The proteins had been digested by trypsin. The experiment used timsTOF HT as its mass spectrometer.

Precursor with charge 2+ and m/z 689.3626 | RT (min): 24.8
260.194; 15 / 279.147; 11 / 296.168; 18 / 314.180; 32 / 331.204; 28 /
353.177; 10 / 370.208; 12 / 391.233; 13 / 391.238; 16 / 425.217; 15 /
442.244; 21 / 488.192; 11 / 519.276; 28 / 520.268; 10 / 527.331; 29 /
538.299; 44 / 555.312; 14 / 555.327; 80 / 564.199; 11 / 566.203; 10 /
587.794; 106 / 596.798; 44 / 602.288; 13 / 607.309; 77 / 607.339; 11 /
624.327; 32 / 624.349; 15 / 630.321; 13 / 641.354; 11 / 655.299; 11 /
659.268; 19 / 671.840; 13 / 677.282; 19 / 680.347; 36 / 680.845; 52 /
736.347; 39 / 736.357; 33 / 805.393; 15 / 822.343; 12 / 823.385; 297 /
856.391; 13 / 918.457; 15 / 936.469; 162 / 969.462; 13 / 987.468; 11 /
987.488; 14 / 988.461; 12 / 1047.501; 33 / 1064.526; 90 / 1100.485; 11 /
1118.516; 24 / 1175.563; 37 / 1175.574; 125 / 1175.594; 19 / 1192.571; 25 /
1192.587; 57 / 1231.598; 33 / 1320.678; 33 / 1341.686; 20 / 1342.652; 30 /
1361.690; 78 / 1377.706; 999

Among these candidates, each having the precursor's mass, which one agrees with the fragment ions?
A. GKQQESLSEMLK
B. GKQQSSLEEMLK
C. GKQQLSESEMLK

It's C: GKQQLSESEMLK.

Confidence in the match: very high
Peak annotations: 260.194 y(2), 296.168 b(3)-H2O, 314.180 b(3), 370.208 int QQL, 391.238 y(3), 425.217 b(4)-NH3, 442.244 b(4), 527.331 a(5), 538.299 b(5)-NH3, 555.327 b(5), 587.794 y(10)-H2O++, 596.798 y(10)++, 607.309 y(5), 624.349 b(6)-H2O, 680.347 precursor-H2O++, 680.845 precursor-NH3++, 736.357 y(6), 823.385 y(7), 918.457 y(8)-H2O, 936.469 y(8), 969.462 b(9)-H2O, 987.468 b(9), 1047.501 y(9)-NH3, 1064.526 y(9), 1100.485 b(10)-H2O, 1118.516 b(10), 1175.563 y(10)-NH3, 1192.587 y(10), 1231.598 b(11), 1320.678 y(11), 1377.706 precursor